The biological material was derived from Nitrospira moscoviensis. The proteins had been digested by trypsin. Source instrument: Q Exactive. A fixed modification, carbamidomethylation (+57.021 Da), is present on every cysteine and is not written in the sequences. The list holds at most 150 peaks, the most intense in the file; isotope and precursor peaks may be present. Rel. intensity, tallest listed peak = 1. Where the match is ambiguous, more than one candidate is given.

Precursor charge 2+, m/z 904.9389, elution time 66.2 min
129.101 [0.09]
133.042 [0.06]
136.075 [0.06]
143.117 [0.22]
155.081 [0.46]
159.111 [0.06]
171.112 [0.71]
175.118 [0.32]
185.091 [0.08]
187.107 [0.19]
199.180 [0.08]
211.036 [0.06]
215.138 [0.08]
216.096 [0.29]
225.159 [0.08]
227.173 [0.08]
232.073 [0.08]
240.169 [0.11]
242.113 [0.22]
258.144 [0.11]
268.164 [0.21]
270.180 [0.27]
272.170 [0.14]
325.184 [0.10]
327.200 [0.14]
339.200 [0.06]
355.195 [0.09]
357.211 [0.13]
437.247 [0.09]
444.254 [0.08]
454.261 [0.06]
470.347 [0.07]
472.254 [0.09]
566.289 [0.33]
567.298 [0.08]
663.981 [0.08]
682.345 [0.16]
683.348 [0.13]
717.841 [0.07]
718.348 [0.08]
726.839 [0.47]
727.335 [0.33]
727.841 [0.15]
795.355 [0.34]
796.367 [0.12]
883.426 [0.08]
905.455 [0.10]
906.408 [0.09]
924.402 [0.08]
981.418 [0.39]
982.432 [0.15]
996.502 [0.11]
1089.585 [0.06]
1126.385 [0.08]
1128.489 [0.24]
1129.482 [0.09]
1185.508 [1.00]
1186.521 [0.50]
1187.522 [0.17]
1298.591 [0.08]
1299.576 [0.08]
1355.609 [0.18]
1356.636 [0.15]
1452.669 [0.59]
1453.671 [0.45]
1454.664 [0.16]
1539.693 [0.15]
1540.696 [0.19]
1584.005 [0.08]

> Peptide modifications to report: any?
No modifications to list.

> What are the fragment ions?
175.118 = y1 +R | 437.247 = y3 +YV | 566.289 = y4 +E | 795.355 = y7 +GGD | 924.402 = y8 +E | 981.418 = y9 +G | 1128.489 = y10 +F | 1185.508 = y11 +G | 1298.591 = y12 +I | 1355.609 = y13 +G | 1452.669 = y14 +P | 726.839 = y14²⁺ | 1539.693 = y15 +S | 171.112 = b2 +VA | 270.180 = b3 +V | 357.211 = b4 +S | 454.261 = b5 +P | 339.200 = b4-H2O | 996.502 = b11-H2O | 143.117 = a2 | 155.081 = int PG | 159.111 = int VS-CO | 185.091 = int SP | 187.107 = int VS | 242.113 = int SPG | 258.144 = int AVS | 268.164 = int PGI | 325.184 = int PGIG | 355.195 = int AVSP | 472.254 = int PGIGF | 136.075 = Y immonium | 567.298 = y4 iso1 | 727.335 = y14²⁺ iso1 | 727.841 = y14²⁺ iso2 | 1186.521 = y11 iso1 | 1187.522 = y11 iso2 | 1453.671 = y14 iso1 | 1454.664 = y14 iso2 | 1540.696 = y15 iso1

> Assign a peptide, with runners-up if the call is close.
VAVSPGIGFGEGGDEYVR
Estimated confidence: 0.99

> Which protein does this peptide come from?
Putative aminotransferase, PLP-dependent (yfdZ, A0A0K2GIQ6), residues 353 to 370.

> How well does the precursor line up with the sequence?
m/z calculated: 904.9443. Resulting error: -6.0 ppm.

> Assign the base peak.
m/z 1185.508, ion y11, the last 11 residues (GFGEGGDEYVR), charge 1+.

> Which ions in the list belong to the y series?
y1, y3, y4, y7, y8, y9, y10, y11, y12, y13, y14 and y15.